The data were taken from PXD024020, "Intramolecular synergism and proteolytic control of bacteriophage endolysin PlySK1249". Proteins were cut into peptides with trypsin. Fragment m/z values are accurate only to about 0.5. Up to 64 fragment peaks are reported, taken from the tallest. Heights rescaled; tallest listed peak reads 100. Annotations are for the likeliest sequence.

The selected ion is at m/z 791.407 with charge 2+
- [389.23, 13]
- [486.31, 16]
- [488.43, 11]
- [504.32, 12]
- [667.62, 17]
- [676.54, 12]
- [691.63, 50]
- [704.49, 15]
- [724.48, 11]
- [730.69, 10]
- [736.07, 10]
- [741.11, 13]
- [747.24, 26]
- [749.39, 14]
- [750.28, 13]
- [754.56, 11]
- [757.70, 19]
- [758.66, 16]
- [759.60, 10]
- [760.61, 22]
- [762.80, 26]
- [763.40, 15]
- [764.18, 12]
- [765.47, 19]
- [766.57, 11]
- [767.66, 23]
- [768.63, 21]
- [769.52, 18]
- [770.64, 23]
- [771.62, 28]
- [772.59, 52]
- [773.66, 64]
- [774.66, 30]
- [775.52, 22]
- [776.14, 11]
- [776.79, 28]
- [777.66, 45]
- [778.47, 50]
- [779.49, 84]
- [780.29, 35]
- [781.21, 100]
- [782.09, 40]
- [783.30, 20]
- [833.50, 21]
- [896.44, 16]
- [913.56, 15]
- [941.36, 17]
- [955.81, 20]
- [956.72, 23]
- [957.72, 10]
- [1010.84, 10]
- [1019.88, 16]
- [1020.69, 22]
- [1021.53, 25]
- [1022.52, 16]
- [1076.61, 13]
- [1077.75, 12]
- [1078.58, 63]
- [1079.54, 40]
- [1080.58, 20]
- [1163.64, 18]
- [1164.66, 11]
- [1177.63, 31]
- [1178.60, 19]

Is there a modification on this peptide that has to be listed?
No, nothing to report.

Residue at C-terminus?
R = arginine.

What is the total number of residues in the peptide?
Residue count: 15.

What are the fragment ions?
y(3) +ITR (389.23), y(4) +V (488.43), y(6) +SE (704.49), y(7) +E (833.50), y(9) +GM (1021.53), y(10) +G (1078.58), y(11) +V (1177.63), y(13)++ +GF (691.63), y(14)++ +V (741.11), b(5) (504.32), b(8) +GGM (749.39), b(5)-H2O (486.31), b(11)-H2O (1076.61), y(9) isotope (1022.52), y(10) isotope (1079.54), y(11) isotope (1178.60)

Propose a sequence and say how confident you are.
#1 TVGFVGGMESEVITR	0.90

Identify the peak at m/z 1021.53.
For m/z 1021.53, the assignment is y(9): the last 9 residues (GMESEVITR), charge 1+.